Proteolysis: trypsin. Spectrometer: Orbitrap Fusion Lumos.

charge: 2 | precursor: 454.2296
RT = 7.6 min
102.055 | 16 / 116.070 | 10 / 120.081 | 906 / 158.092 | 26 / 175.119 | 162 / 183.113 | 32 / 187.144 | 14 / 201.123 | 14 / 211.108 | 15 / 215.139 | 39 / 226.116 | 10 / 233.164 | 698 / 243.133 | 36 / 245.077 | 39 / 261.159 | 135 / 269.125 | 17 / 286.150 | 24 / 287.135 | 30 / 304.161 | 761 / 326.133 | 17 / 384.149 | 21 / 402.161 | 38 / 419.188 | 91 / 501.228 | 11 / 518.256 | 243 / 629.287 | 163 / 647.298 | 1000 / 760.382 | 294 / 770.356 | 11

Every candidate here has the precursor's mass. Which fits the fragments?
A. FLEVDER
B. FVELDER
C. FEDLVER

Candidate A: FLEVDER. Ion types: b and y; matched: 7 for A, 4 for B and 3 for C.

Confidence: 0.99
Identified fragments:
647.30  y5
120.08  imm(F)
304.16  y2
233.16  a2
760.38  y6
518.26  y4
629.29  y5-H2O
175.12  y1
261.16  b2
419.19  y3
215.14  int. LE-CO
245.08  int. DE
402.16  y3-NH3
243.13  int. LE
287.14  y2-NH3
158.09  y1-NH3
286.15  y2-H2O
102.06  imm(E)
501.23  y4-NH3